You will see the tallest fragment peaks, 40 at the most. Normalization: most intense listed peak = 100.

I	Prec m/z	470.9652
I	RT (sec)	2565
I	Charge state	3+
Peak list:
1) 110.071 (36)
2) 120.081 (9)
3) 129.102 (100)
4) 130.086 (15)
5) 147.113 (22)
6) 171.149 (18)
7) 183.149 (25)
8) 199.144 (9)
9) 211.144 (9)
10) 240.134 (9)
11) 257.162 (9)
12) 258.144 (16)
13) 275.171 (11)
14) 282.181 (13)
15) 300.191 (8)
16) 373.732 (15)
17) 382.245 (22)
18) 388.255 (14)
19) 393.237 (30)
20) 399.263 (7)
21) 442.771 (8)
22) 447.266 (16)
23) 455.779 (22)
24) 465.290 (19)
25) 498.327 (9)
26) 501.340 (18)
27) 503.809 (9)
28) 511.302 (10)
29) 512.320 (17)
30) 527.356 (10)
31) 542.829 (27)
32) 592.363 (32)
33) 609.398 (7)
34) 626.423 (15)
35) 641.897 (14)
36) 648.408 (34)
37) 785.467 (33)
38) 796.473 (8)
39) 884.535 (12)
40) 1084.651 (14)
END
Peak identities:
110.071 → Imm-H
120.081 → Imm-F
129.102 → y1-H2O
130.086 → y1-NH3
147.113 → y1
171.149 → internal VV-CO
199.144 → internal VV
211.144 → b2-NH3
257.162 → y2-H2O
258.144 → y2-NH3
275.171 → y2
282.181 → internal VSL-H2O
300.191 → internal VSL
373.732 → b7-NH3^2
382.245 → b7^2
388.255 → y3
393.237 → y6^2
399.263 → internal VVSL
442.771 → y7^2
447.266 → b8-NH3^2
455.779 → b8^2
465.290 → precursor-NH3^3
501.340 → y4
503.809 → b9-NH3^2
511.302 → internal HFLL
512.320 → b9^2
527.356 → b5
542.829 → y9^2
592.363 → y10^2
609.398 → b6-NH3
626.423 → b6
641.897 → y11^2
648.408 → y5
785.467 → y6
884.535 → y7
1084.651 → y9
Leading candidate: KVVSLVHFLLQK
Assignment confidence: very strong
PTMs: none
Precursor error: -1.5 ppm
Cleavages seen: 10 of 11
Measured neutral mass: 1409.874 Da
Order not shown by the fragments: S4-L5

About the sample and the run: Experimental condition: run type: standard. Which fragmentation method? HCD. These are synthetic peptides, not a digest.